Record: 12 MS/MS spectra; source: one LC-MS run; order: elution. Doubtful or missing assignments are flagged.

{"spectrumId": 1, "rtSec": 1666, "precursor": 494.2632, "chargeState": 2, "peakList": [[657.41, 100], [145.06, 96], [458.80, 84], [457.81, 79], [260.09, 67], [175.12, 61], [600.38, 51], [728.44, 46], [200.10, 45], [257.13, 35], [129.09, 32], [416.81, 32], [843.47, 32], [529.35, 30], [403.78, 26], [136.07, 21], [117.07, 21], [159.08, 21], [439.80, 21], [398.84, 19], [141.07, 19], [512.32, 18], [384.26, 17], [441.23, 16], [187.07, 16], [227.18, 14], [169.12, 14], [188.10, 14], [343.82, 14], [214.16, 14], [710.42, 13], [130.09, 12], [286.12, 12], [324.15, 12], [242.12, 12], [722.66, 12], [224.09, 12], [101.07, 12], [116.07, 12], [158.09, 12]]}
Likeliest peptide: SGDAGAQLLR (prob. 99%)
Fragment matches:
* 101.07 = imm. Q
* 117.07 = a2
* 145.06 = b2
* 158.09 = y1-NH3
* 175.12 = y1
* 200.10 = internal AQ
* 257.13 = internal GAQ
* 260.09 = b3
* 384.26 = y3-NH3
* 512.32 = y4-NH3
* 529.35 = y4
* 600.38 = y5
* 657.41 = y6
* 728.44 = y7
* 843.47 = y8

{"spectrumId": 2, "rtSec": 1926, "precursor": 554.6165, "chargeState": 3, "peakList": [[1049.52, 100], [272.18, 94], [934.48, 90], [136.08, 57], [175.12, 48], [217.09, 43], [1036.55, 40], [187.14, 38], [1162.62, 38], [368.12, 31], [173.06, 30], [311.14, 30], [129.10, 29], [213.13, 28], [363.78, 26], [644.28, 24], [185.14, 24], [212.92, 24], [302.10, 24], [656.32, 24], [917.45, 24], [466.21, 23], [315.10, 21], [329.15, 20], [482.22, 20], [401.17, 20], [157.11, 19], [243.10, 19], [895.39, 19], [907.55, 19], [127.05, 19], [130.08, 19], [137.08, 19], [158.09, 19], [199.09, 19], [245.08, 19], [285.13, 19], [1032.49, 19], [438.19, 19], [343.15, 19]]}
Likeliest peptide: VGDEVIDGSTSGKLER (prob. 90%)
Fragment matches:
* 129.10 = a2
* 401.17 = b4
* 482.22 = b5-H2O
* 917.45 = y9-NH3
* 934.48 = y9
* 1032.49 = y10-NH3
* 1049.52 = y10
* 1162.62 = y11

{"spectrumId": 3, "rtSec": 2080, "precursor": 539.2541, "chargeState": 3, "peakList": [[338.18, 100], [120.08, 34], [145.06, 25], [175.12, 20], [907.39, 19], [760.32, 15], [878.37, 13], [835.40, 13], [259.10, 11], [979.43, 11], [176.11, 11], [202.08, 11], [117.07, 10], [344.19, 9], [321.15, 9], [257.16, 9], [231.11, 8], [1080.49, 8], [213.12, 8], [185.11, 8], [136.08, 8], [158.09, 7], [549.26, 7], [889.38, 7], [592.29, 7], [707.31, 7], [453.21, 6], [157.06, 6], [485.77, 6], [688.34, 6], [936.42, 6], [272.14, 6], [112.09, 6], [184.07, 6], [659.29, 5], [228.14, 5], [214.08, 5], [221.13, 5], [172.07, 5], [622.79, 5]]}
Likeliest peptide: SGGGLFTTGNDRDYR (prob. 99%)
Fragment matches:
* 112.09 = imm. R-NH3
* 117.07 = a2
* 120.08 = imm. F
* 136.08 = imm. Y
* 145.06 = b2
* 158.09 = y1-NH3
* 175.12 = y1
* 184.07 = b3-H2O
* 202.08 = b3
* 228.14 = internal GGL
* 259.10 = b4
* 272.14 = internal DR
* 321.15 = y2-NH3
* 338.18 = y2
* 453.21 = y3
* 592.29 = y4-NH3
* 622.79 = y10^2
* 707.31 = y5-NH3
* 878.37 = y7-NH3
* 979.43 = y8-NH3
* 1080.49 = y9-NH3

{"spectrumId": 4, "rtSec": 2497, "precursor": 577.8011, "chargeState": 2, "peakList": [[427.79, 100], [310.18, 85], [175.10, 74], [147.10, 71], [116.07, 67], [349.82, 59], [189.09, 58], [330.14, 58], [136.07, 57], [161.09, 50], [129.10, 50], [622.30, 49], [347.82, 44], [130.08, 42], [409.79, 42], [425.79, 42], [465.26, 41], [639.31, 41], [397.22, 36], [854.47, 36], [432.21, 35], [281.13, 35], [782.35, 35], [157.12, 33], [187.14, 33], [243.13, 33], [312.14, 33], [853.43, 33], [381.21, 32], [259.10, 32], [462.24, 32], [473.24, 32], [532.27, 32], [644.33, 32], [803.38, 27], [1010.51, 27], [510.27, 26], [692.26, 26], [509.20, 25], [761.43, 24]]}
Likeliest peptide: TSITLEEAYK (prob. 99%)
Fragment matches:
* 161.09 = a2
* 189.09 = b2
* 310.18 = y2
* 381.21 = y3
* 510.27 = y4
* 639.31 = y5
* 853.43 = y7

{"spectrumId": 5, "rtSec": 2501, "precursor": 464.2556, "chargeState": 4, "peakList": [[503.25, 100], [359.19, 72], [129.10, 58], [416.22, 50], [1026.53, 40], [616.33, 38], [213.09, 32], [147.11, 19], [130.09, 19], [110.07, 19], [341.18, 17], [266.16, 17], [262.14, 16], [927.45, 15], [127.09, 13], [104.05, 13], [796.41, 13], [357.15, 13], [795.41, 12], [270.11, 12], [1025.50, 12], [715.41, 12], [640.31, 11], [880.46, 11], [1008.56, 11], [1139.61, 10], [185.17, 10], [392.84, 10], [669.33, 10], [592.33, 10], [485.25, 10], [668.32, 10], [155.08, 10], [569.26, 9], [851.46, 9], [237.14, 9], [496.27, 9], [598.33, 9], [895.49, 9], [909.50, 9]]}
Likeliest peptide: MKVHKGDMVLVISGPDK (prob. 99%)
Fragment matches:
* 104.05 = imm. M
* 110.07 = imm. H
* 127.09 = internal GP-CO
* 129.10 = y1-H2O
* 130.09 = y1-NH3
* 147.11 = y1
* 155.08 = internal GP
* 213.09 = internal PD
* 237.14 = internal VH
* 262.14 = y2
* 266.16 = internal HK
* 270.11 = internal GPD
* 341.18 = y3-H2O
* 357.15 = internal SGPD
* 359.19 = y3
* 416.22 = y4
* 485.25 = y5-H2O
* 496.27 = b4
* 503.25 = y5
* 598.33 = y6-H2O
* 616.33 = y6
* 715.41 = y7
* 796.41 = b7
* 927.45 = b8
* 1026.53 = b9
* 1139.61 = b10

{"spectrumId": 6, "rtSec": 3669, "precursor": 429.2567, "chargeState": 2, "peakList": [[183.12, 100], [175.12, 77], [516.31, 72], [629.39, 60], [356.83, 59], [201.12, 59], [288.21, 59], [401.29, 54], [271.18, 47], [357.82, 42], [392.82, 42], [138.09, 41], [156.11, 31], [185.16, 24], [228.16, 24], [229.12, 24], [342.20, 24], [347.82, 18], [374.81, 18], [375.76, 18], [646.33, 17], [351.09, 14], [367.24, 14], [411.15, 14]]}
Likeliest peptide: EVLDILR (prob. 98%)
Fragment matches:
* 175.12 = y1
* 201.12 = a2
* 271.18 = y2-NH3
* 342.20 = b3
* 401.29 = y3
* 516.31 = y4
* 629.39 = y5

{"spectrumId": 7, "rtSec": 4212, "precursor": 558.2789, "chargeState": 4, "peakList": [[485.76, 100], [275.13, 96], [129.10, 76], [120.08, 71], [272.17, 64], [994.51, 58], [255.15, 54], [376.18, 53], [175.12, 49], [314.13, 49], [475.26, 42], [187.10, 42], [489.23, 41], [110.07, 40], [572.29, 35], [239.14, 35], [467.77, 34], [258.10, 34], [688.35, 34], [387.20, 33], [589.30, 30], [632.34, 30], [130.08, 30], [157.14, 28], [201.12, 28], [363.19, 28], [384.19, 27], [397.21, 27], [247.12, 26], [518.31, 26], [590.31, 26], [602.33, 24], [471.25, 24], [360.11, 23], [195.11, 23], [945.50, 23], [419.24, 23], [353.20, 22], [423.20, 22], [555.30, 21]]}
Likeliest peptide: HHTLLDEDFKSQFNVFPR (prob. 90%)
Fragment matches:
* 110.07 = imm. H
* 120.08 = imm. F
* 175.12 = y1
* 255.15 = y2-NH3
* 272.17 = y2
* 275.13 = b2
* 419.24 = y3
* 471.25 = b4-H2O
* 518.31 = y4
* 632.34 = y5
* 994.51 = y8

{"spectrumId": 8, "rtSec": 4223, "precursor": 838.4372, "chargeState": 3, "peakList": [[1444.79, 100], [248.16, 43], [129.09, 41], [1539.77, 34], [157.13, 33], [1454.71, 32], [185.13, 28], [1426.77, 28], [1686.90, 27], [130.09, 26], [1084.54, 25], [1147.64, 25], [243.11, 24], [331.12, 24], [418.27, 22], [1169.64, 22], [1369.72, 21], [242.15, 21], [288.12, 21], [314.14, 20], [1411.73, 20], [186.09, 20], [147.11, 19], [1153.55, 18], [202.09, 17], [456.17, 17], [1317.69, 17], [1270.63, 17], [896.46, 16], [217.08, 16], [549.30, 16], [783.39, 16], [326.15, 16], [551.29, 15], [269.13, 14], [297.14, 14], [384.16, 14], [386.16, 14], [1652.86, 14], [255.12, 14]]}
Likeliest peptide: LANSEAIGAGGQPAELRSEIMGITK (prob. 90%)
Fragment matches:
* 130.09 = y1-NH3
* 147.11 = y1
* 157.13 = a2
* 185.13 = b2
* 242.15 = internal AIG
* 243.11 = internal GGQ
* 248.16 = y2
* 288.12 = internal SEA
* 331.12 = internal NSE
* 418.27 = y4
* 549.30 = y5
* 1147.64 = y10
* 1426.77 = y13-H2O
* 1444.79 = y13
* 1686.90 = y16

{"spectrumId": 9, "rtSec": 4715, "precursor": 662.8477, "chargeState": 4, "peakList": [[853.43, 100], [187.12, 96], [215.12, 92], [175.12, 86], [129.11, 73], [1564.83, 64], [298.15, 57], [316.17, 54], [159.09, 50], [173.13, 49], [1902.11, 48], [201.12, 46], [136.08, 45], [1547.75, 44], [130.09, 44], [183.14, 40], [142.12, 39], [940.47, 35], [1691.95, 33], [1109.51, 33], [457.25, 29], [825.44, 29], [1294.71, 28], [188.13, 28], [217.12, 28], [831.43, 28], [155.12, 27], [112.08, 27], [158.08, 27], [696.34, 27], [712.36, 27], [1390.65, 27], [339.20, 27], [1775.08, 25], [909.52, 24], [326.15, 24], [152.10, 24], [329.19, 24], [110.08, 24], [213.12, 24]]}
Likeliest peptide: LTVDVLEWKPIDRTEPFGYVDR (prob. 60%)
Fragment matches:
* 136.08 = imm. Y
* 159.09 = imm. W
* 175.12 = y1
* 712.36 = internal PIDRTE
* 825.44 = b14-NH3^2
* 853.43 = y7
* 1547.75 = y13-NH3

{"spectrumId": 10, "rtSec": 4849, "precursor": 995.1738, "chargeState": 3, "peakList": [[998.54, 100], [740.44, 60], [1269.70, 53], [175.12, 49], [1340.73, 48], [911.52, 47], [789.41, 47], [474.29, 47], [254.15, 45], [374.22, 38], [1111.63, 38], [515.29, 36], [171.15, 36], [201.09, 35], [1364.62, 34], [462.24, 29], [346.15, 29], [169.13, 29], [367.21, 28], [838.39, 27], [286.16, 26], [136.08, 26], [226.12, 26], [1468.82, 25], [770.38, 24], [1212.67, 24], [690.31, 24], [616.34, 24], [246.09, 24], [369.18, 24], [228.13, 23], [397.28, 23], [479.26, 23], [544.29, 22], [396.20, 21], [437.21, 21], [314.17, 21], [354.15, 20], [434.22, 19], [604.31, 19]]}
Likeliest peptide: AEIMNMLAPQGPVYQAGTLSGNPVAVAAGR (prob. 90%)
Fragment matches:
* 136.08 = imm. Y
* 175.12 = y1
* 201.09 = b2
* 226.12 = internal PQ
* 246.09 = internal MN
* 286.16 = y3-NH3
* 314.17 = b3
* 374.22 = y4
* 479.26 = internal PQGPV
* 690.31 = b6
* 740.44 = y8
* 911.52 = y10
* 998.54 = y11
* 1111.63 = y12
* 1212.67 = y13
* 1269.70 = y14
* 1340.73 = y15

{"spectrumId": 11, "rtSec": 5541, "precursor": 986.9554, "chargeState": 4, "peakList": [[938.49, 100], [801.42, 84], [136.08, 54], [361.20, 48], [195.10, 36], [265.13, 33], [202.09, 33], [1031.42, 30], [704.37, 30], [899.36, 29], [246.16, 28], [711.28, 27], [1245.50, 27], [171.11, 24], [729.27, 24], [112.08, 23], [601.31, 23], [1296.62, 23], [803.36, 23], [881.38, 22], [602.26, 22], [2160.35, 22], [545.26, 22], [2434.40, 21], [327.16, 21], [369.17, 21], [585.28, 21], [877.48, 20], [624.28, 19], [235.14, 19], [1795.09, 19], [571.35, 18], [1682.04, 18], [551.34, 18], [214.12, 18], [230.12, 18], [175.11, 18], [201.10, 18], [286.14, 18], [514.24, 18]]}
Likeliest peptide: NPDNSMSGLDVDVAEYVVNSIADDKGWDHPTIEWR (prob. 60%)
Fragment matches:
* 136.08 = imm. Y
* 361.20 = y2
* 704.37 = y5
* 801.42 = y6
* 899.36 = b9-NH3
* 938.49 = y7
* 1031.42 = b10
* 1245.50 = b12
* 1296.62 = y10

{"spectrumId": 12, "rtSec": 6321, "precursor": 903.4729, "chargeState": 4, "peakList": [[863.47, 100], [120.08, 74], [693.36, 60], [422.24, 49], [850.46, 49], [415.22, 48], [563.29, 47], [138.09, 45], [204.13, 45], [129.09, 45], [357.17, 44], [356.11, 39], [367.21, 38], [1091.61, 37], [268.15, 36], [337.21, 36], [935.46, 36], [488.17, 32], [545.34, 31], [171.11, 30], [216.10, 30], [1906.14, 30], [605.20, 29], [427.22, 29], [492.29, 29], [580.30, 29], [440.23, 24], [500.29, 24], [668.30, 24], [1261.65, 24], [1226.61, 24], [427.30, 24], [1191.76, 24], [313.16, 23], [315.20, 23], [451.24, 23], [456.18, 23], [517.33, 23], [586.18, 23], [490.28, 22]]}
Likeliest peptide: LGHSQGILGVEAVDNEEDVLAFAILLGAAASQFAGK (prob. 60%)
Fragment matches:
* 120.08 = imm. F
* 138.09 = y3^2
* 171.11 = b2
* 357.17 = internal GVEA
* 422.24 = y4
* 693.36 = b7
* 863.47 = b9

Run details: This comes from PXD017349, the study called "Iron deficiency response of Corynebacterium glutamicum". The sample comes from Corynebacterium glutamicum ATCC 13032. The study examines how the soil bacterium Corynebacterium glutamicum adjusts its proteome to iron limitation during growth in glucose minimal medium. Wild-type cells were grown with regular (36 µM) or low (1 µM) iron in biological triplicates, with technical replicates, and harvested in late exponential phase. They were analysed by shotgun nanoLC-MS/MS and SWATH-MS quantification. Cells disrupted by bead beating; soluble proteins digested in solution with trypsin; ultrafiltered through a 10 kDa filter; nanoLC-MS/MS shotgun (DDA) and SWATH-MS on a TripleTOF 6600. Recorded for this sample: strain: ATCC 13032; genotype: wild type; material: cells; medium: glucose minimal medium; time: late exponential phase; treatment: regular iron; dose: 36 µM iron. Protease: trypsin. MS/MS acquired on TripleTOF 6600.